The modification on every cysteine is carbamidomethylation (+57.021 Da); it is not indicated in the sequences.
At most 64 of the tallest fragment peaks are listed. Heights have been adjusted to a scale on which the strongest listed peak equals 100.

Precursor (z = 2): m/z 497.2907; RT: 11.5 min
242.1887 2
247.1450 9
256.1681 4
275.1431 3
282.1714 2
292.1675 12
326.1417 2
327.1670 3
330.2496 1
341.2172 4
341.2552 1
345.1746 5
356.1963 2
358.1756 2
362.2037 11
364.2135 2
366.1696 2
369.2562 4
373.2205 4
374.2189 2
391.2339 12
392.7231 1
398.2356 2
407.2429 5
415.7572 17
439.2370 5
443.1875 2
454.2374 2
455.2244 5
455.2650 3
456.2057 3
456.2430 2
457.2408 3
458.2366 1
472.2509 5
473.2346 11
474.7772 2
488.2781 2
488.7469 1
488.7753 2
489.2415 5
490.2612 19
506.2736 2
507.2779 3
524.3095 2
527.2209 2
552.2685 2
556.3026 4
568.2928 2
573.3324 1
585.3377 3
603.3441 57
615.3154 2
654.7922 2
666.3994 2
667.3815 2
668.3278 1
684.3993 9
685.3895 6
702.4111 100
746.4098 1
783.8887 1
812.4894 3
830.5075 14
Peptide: YKVIQNTK (confidence 0.99)
Molecular formula: C45H76N12O13
Calculated monoisotopic mass: 992.5655 Da
Precursor error: +1.4 ppm
Intensity explained: 76%
Cleavages seen: 6 of 7
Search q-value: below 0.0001
Observed mass: 992.567 Da
Identified fragments: b2-NH3 = 275.14, b2 = 292.17, internal VIQ = 341.22, internal KVI = 341.26, y3-NH3 = 345.17, y3 = 362.20, b3-H2O = 373.22, b3 = 391.23, y7-NH3^2 = 407.24, y7^2 = 415.76, internal IQNT = 457.24, y4-H2O = 472.25, y4-NH3 = 473.23, precursor-H2O^2 = 488.28, precursor-NH3^2 = 488.78, y4 = 490.26, y5-H2O = 585.34, y5 = 603.34, y6-H2O = 684.40, y6-NH3 = 685.39, y6 = 702.41, b6 = 746.41, y7-H2O = 812.49, y7 = 830.51

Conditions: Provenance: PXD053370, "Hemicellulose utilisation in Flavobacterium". Sample organism: Flavobacterium sp. F52. Sample conditions: strain: DSM2064 (UW101); material: whole cells; medium: minimal A medium with xyloglucan. The protein sample was treated with trypsin for digestion. MS/MS acquired on Orbitrap Fusion.